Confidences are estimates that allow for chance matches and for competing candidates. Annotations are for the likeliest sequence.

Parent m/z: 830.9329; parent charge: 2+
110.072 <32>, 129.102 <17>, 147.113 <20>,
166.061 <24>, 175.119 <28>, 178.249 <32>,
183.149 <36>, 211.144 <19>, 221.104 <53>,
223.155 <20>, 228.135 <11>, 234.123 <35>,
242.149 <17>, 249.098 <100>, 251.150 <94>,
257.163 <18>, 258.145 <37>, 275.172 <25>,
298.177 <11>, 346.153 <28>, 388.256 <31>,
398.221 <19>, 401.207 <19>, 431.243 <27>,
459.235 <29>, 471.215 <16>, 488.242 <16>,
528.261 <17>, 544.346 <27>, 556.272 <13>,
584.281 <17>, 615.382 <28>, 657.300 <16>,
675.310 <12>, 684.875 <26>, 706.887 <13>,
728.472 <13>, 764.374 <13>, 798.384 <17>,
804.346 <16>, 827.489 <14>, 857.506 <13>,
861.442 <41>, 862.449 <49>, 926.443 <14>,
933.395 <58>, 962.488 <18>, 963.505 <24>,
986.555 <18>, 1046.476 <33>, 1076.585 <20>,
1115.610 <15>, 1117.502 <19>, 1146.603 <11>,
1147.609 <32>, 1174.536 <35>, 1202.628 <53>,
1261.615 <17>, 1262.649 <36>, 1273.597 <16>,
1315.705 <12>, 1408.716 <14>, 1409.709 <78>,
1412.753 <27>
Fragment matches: y1 at 147.113, y2 at 275.172, y3 at 388.256, y5 at 544.346, y6 at 615.382, y7 at 728.472, y8 at 857.506, y9 at 986.555, y10 at 1115.610, y11 at 1202.628, y12 at 1315.705, y13 at 1412.753, y13^2 at 706.887, b2 at 249.098, b3 at 346.153, b4 at 459.235, b6 at 675.310, b7 at 804.346, b8 at 933.395, b9 at 1046.476, b10 at 1117.502, b11 at 1174.536, b12 at 1273.597, y1-18 at 129.102, y2-18 at 257.163, y2-17 at 258.145, b5-18 at 528.261, b6-18 at 657.300, a2 at 221.104, a4 at 431.243, int PL-28 at 183.149, int PL at 211.144, int AGV at 228.135, int IQ at 242.149, int PLS at 298.177, imm(H) at 110.072
Best candidate: (-17.03)-QHPLSEEEIAGVIQK, 99%
Mods: cyclisation to pyroglutamate on the N-terminus
Mass error: +2.7 ppm
Explained intensity: 56%
Bonds covered: 13 of 14

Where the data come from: Sampled organism(s): Moorella thermoacetica ATCC 39073. Protease used: trypsin. The peptide ions were fragmented by HCD; the mass spectrometer was Orbitrap Fusion Lumos.